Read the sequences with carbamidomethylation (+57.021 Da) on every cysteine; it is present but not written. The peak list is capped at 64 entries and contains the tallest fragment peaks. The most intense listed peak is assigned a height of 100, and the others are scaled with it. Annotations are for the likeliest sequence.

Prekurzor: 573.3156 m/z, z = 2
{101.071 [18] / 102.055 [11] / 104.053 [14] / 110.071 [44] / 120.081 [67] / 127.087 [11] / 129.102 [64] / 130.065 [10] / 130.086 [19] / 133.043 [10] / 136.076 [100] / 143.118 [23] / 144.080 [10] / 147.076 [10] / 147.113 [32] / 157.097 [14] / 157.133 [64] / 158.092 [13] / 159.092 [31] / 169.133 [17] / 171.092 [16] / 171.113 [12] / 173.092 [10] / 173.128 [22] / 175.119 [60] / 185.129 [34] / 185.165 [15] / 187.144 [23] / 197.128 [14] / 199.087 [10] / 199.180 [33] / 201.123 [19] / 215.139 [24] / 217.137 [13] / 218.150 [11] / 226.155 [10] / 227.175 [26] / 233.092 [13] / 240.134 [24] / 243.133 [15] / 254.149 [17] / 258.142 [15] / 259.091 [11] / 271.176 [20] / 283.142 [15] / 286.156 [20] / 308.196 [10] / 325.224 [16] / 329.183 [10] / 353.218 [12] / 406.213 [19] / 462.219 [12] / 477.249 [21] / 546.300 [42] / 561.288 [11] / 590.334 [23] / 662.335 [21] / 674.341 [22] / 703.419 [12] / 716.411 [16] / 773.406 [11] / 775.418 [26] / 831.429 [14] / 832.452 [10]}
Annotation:
mz,ion
147.113,y1
406.213,y3
477.249,y4
590.334,y5
703.419,y6
185.129,b2
129.102,y1-H2O
130.086,y1-NH3
157.133,a2
102.055,imm(E)
133.043,imm(C(cam))
Best candidate: ALEEILACVK
Confidence: secure
Precursor mass error: +0.4 ppm
Share of listed intensity explained: 22%
Backbone bonds with an ion: 6 of 9
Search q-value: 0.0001
Taxon: Neurospora crassa
Observed mass: 1144.617 Da
Residues the ladder does not order: A1-L2, C8-V9

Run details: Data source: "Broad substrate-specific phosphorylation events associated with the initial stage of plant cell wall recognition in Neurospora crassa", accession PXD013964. The sample derives from Neurospora crassa. Sample conditions: strain: FGSC 2489; genotype: wild type; medium: Vogel's salts, pre-grown on 2% sucrose; treatment: glucomannodextrins; dose: 2 mM; time: 2 minute. The enzyme used for digestion was trypsin. Instrument of acquisition: Q Exactive.